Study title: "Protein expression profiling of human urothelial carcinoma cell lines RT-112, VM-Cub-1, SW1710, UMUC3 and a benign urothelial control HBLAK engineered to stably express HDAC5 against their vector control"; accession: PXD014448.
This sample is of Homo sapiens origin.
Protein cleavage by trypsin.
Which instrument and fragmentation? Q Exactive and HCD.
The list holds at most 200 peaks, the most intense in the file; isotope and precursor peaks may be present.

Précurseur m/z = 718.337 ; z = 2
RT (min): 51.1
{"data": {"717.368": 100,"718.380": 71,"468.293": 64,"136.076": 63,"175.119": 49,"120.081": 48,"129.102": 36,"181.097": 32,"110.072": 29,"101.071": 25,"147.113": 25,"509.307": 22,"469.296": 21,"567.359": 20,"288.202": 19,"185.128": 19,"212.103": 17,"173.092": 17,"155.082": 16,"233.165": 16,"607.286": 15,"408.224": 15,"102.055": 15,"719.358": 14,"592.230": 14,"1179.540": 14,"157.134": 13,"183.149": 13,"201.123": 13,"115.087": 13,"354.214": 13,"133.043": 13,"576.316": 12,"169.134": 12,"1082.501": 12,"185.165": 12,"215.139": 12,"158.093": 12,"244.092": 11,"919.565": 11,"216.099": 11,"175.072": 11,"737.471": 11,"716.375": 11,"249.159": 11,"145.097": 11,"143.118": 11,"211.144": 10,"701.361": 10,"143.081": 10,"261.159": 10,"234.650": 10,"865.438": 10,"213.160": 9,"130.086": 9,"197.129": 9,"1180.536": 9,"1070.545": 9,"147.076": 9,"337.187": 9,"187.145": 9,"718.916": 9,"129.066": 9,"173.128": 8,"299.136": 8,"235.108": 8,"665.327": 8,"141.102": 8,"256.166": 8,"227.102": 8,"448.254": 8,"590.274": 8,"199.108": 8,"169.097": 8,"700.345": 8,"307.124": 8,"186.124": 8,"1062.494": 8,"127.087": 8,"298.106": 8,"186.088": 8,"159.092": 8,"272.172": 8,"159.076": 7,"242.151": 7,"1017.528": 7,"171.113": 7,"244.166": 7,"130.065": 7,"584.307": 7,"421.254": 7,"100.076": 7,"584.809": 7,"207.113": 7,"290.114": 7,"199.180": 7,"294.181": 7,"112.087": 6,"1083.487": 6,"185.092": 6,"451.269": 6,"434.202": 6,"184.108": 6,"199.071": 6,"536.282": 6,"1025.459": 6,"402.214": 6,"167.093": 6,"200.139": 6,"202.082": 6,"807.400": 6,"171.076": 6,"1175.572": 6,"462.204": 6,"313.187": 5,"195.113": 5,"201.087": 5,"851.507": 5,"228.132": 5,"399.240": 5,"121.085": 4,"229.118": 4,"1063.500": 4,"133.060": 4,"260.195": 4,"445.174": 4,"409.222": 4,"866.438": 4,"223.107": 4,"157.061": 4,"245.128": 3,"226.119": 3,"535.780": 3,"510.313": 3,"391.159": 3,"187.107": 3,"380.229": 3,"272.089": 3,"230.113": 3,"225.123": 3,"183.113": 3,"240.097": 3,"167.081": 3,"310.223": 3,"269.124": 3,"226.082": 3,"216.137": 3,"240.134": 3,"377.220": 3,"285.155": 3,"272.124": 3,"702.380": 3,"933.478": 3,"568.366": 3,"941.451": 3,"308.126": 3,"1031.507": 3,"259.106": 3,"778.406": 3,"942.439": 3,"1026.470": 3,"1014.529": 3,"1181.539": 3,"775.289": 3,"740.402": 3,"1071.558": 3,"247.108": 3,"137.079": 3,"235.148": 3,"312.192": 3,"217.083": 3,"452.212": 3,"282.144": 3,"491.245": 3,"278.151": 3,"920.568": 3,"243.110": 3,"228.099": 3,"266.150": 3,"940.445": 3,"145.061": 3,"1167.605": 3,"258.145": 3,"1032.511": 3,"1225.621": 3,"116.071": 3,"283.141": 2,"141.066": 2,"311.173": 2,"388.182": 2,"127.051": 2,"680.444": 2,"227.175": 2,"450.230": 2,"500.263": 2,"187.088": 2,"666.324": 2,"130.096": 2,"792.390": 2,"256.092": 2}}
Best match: AANPGC(cam)SLEDFVR, confident
Elemental formula: C60H94N18O21S
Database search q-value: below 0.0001
Protein: Rab3 GTPase-activating protein catalytic subunit (RAB3GAP1, Q15042)
Protein positions: 688-700
Organism: Homo sapiens
Residues whose order the peaks leave open: F11-V12
Interpreted peaks: 102.055 (immonium E), 112.087 (immonium R-NH3), 115.087 (a2), 120.081 (immonium F), 121.085 (immonium F 13C), 133.043 (immonium C(cam)), 143.081 (b2), 158.093 (y1-NH3), 175.119 (y1), 240.097 (b3-NH3), 421.254 (y3), 536.282 (y4), 590.274 (y10^2), 665.327 (y5), 666.324 (y5 13C), 778.406 (y6), 865.438 (y7), 866.438 (y7 13C), 1025.459 (y8), 1026.470 (y8 13C), 1082.501 (y9), 1179.540 (y10), 1180.536 (y10 13C), 1181.539 (y10 13C2)